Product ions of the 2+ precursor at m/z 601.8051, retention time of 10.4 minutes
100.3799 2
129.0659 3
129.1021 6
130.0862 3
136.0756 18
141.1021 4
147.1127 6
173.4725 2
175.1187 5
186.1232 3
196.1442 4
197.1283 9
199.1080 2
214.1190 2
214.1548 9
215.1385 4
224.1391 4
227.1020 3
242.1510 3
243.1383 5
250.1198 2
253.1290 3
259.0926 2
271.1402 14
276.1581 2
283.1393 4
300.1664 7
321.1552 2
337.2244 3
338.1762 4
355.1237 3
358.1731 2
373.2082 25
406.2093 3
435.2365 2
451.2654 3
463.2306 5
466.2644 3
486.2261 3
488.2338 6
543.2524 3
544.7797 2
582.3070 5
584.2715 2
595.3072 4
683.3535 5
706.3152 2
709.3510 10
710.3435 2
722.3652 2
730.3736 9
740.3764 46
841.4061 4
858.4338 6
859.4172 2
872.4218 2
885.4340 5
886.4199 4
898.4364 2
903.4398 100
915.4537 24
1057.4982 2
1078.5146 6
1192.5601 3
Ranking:
#1 GK(gg)YGTMIYR, 99%
Formula: C53H83N15O15S | Calculated monoisotopic mass: 1201.5914 Da | Intensity explained: 48% | Bonds covered: 6 of 8 | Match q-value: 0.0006 | Protein's organism: Mus musculus
Identified fragments: 136.0756 [Imm-Y], 175.1187 [y1], 283.1393 [b2-NH3], 300.1664 [b2], 321.1552 [y2-NH3], 406.2093 [internal K(gg)Y], 435.2365 [a3], 451.2654 [y3], 463.2306 [b3], 582.3070 [y4], 683.3535 [y5], 722.3652 [y6-H2O], 740.3764 [y6], 885.4340 [y7-H2O], 886.4199 [y7-NH3], 903.4398 [y7]

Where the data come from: The analysed material came from Mus musculus. Enzyme: trypsin. The instrument in this experiment was Orbitrap Fusion; ions were fragmented by HCD.